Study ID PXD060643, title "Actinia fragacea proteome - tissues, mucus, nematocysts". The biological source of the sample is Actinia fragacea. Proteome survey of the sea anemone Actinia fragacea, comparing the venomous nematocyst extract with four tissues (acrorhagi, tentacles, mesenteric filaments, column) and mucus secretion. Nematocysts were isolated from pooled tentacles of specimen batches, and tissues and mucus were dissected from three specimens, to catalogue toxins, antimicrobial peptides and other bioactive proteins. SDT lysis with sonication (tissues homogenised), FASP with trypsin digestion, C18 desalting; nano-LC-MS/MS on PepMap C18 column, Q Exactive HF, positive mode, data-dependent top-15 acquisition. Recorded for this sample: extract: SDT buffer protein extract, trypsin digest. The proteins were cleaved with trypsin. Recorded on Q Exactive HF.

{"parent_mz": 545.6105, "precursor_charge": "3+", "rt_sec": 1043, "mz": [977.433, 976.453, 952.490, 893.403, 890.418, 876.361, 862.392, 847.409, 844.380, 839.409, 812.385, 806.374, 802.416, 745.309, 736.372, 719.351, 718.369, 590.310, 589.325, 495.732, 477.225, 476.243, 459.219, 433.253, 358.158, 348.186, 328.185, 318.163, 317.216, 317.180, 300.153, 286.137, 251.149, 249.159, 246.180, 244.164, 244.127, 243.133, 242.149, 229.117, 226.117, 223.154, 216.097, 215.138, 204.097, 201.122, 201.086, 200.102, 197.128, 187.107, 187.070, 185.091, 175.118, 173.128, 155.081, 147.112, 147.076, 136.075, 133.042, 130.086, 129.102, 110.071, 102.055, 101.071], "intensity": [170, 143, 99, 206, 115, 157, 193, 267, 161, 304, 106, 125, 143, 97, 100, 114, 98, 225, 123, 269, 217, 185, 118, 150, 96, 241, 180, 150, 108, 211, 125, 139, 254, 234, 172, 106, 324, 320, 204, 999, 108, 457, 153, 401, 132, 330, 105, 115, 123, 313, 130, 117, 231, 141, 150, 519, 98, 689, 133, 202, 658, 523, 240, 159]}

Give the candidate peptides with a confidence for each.
- YLRPSQGNELESNK: very high

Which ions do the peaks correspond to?
147.112	y1
348.186	y3
477.225	y4
590.310	y5
719.351	y6
890.418	y8
736.372	y13++
433.253	b3
802.416	b7
129.102	y1-H2O
130.086	y1-NH3
244.127	y2-NH3
459.219	y4-H2O
249.159	a2
101.071	Q immonium
102.055	E immonium
136.075	Y immonium

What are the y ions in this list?
y1, y3, y4, y5, y6, y8 and y13.

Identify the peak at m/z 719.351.
The signal at m/z 719.351 is annotated y6: the last 6 residues (ELESNK), charge 1+.